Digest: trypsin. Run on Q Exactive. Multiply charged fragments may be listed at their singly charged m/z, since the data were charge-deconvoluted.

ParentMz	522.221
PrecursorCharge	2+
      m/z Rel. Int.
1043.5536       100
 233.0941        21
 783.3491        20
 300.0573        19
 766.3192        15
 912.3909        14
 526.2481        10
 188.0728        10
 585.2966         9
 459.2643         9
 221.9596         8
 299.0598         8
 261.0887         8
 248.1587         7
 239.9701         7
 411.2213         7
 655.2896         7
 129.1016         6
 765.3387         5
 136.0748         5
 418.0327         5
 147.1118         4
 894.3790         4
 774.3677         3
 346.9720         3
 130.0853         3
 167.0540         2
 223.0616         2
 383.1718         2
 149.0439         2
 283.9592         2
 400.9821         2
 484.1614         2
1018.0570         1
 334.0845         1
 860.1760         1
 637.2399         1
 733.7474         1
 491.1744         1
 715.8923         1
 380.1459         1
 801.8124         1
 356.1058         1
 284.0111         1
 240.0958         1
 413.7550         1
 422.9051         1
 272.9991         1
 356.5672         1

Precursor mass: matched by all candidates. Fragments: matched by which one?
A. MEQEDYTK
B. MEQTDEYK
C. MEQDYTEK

A, which is MEQEDYTK. Matching the b and y ions to the spectrum gives 8 for A, 5 for B and 5 for C.

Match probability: 99%
Assigned peaks:
  129.1016 y1-H2O
  130.0853 y1-NH3
  136.0748 immonium Y
  147.1118 y1
  233.0941 a2
  248.1587 y2
  261.0887 b2
  380.1459 int. DYT
  383.1718 y6-H2O^2
  411.2213 y3
  526.2481 y4
  655.2896 y5
  765.3387 y6-H2O
  766.3192 y6-NH3
  783.3491 y6
  894.3790 y7-H2O
  912.3909 y7